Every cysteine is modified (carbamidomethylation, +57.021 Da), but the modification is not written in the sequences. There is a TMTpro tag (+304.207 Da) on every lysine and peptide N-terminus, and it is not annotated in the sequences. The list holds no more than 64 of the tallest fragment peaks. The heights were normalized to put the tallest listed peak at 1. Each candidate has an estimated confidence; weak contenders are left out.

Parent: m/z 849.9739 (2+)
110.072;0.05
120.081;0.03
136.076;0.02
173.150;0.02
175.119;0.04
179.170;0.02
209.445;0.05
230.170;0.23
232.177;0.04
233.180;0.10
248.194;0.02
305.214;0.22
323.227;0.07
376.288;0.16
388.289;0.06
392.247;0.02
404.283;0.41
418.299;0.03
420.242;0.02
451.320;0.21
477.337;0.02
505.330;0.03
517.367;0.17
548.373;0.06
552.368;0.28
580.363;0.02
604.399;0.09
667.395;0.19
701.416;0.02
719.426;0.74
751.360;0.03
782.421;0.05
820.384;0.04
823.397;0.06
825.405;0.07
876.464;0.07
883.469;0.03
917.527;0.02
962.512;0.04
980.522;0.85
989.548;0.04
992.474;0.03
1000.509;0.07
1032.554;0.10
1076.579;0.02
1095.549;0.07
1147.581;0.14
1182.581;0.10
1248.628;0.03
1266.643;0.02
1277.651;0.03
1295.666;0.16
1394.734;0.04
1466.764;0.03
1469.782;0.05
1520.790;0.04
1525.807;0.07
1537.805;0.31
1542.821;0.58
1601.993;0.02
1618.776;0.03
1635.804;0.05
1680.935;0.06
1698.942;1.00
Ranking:
  VLSDPTDDTK | 99%
Modifications: only the fixed ones
Chemical formula: C61[13C]14H125N13[15N]4O26
Calculated monoisotopic mass: 1697.9333 Da
Mass error: -0.0 ppm
Bond coverage: 9 of 9
Protein match: Plectin isoform X1 (LOC103048428, A0A9F3QTW4)
Residues the ladder does not order: none
Peak assignments: y(1)+ (451.32); y(2)+ (552.37); y(3)+ (667.40); y(4)+ (782.42); y(5)+ (883.47); y(6)+ (980.52); y(7)+ (1095.55); y(8)+ (1182.58); y(9)+ (1295.67); b(1)+ (404.28); b(2)+ (517.37); b(3)+ (604.40); b(4)+ (719.43); b(6)+ (917.53); b(7)+ (1032.55); b(8)+ (1147.58); b(9)+ (1248.63); y(6)-H2O+ (962.51); y(9)-H2O+ (1277.65); b(4)-H2O+ (701.42); a(1)+ (376.29); p+ (1698.94); intact tag (305.21)

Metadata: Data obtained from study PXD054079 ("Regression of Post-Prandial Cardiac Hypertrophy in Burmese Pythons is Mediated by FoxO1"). Biological source: Python bivittatus. Experimental condition: material: heart ventricle tissue; mixed: pooled feeding timepoints (TMT multiplex). Digest: trypsin. The instrument used was Q Exactive HF-X. Note that fragments of known charge are reported as if singly charged.